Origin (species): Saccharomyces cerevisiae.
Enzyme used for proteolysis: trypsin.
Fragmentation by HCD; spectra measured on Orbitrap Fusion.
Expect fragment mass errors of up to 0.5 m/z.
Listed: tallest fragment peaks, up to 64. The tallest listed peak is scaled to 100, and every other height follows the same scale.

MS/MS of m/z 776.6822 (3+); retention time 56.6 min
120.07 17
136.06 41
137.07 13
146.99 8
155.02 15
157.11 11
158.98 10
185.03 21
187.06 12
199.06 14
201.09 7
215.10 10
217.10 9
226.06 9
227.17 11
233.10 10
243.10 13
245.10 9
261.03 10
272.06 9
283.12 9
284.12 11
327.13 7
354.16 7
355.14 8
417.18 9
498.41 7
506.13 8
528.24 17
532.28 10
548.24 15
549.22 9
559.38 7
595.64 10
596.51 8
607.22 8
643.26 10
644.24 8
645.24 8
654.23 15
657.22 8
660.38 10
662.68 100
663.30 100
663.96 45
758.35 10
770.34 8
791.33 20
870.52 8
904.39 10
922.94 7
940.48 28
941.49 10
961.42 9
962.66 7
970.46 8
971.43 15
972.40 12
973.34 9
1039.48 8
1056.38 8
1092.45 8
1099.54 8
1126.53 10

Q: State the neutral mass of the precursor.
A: The m/z less the proton mass (1.00728), all multiplied by 3, is 2327.025 Da.

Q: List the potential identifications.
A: K[Label:13C(6)15N(2)]DDFQDSQTYSTIMQDFDK[Label:13C(6)15N(2)] - 0.99

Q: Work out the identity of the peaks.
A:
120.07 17 Imm-F
136.06 41 Imm-Y
137.07 13 none
146.99 8 none
155.02 15 y1
157.11 11 none
158.98 10 none
185.03 21 none
187.06 12 none
199.06 14 none
201.09 7 none
215.10 10 none
217.10 9 none
226.06 9 none
227.17 11 none
233.10 10 none
243.10 13 none
245.10 9 none
261.03 10 none
272.06 9 none
283.12 9 none
284.12 11 none
327.13 7 none
354.16 7 none
355.14 8 none
417.18 9 y3
498.41 7 none
506.13 8 none
528.24 17 b9-H2O++
532.28 10 y4
548.24 15 none
549.22 9 none
559.38 7 none
595.64 10 none
596.51 8 none
607.22 8 none
643.26 10 y5-NH3
644.24 8 none
645.24 8 none
654.23 15 none
657.22 8 none
660.38 10 y5
662.68 100 b11++
663.30 100 none
663.96 45 none
758.35 10 none
770.34 8 none
791.33 20 y6
870.52 8 none
904.39 10 y7
922.94 7 none
940.48 28 none
941.49 10 none
961.42 9 none
962.66 7 none
970.46 8 none
971.43 15 none
972.40 12 none
973.34 9 none
1039.48 8 none
1056.38 8 none
1092.45 8 y9
1099.54 8 none
1126.53 10 none